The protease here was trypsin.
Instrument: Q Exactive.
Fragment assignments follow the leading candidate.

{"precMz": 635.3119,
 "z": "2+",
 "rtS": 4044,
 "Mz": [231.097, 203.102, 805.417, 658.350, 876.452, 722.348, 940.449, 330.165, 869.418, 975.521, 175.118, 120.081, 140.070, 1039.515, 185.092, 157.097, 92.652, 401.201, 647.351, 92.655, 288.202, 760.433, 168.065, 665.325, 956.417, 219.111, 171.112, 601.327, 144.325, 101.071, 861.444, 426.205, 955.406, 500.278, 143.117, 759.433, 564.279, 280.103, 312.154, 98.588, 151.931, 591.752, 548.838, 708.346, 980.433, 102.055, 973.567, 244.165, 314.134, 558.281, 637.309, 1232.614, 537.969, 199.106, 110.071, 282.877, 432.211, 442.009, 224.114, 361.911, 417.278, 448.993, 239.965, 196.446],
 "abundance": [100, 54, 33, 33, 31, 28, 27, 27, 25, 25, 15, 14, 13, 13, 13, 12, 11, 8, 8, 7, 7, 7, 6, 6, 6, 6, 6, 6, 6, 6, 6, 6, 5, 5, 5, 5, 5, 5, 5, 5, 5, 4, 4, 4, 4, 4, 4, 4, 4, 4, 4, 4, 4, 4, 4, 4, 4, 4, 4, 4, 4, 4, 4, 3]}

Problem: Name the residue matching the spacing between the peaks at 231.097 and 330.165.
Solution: The spacing of 99.068 matches valine (V), whose residue mass is 99.068.

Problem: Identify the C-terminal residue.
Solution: R = arginine.

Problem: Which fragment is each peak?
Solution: 102.055 is imm(E), 120.081 is imm(F), 143.117 is internal VA-CO, 171.112 is internal VA, 175.118 is y(1), 203.102 is a(2), 219.111 is internal AF, 231.097 is b(2), 312.154 is b(3)-H2O, 330.165 is b(3), 401.201 is b(4), 426.205 is y(7)-H2O²⁺, 500.278 is y(4)-CH4SO, 564.279 is y(4), 601.327 is y(5)-CH4SO, 658.350 is y(6)-CH4SO, 665.325 is y(5), 722.348 is y(6), 805.417 is y(7)-CH4SO, 869.418 is y(7), 876.452 is y(8)-CH4SO, 940.449 is y(8), 975.521 is y(9)-CH4SO, 1039.515 is y(9)

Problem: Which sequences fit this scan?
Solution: TEVAFGTM[Oxidation]LER, confident